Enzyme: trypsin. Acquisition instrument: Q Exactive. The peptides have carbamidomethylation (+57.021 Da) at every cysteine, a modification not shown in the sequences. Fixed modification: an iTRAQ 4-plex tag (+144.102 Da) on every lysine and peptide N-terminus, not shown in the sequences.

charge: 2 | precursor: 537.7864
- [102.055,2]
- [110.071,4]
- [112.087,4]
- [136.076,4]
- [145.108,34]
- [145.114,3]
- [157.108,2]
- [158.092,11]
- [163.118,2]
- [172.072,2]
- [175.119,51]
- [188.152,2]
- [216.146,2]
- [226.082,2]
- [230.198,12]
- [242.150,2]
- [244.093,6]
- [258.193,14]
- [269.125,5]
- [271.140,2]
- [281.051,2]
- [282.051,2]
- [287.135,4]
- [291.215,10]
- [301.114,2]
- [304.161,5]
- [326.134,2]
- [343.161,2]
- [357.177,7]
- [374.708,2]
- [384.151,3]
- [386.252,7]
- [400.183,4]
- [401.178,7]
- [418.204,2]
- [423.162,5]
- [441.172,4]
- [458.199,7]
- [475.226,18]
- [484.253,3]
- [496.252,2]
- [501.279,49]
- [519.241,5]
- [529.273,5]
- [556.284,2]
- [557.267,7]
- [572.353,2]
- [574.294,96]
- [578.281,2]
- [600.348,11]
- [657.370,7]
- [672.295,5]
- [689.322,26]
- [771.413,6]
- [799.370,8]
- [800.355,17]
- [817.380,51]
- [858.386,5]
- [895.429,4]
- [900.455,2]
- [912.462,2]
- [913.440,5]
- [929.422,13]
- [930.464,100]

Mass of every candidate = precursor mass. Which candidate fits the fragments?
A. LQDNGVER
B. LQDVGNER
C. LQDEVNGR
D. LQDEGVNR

Option B: LQDVGNER.

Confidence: 0.99
Assignments:
- 102.055: immonium E
- 112.087: immonium R-NH3
- 145.108: intact tag
- 157.108: y1-H2O
- 158.092: y1-NH3
- 172.072: int GN
- 175.119: y1
- 230.198: a1
- 244.093: int QD
- 258.193: b1
- 271.140: int VGN
- 287.135: y2-NH3
- 301.114: int GNE
- 304.161: y2
- 343.161: int QDV
- 386.252: b2
- 400.183: int QDVG
- 401.178: y3-NH3
- 418.204: y3
- 458.199: y4-NH3
- 475.226: y4
- 484.253: b3-NH3
- 501.279: b3
- 529.273: precursor-NH3(2+)
- 556.284: y5-H2O
- 557.267: y5-NH3
- 572.353: a4
- 574.294: y5
- 600.348: b4
- 657.370: b5
- 672.295: y6-NH3
- 689.322: y6
- 771.413: b6
- 799.370: y7-H2O
- 800.355: y7-NH3
- 817.380: y7
- 900.455: b7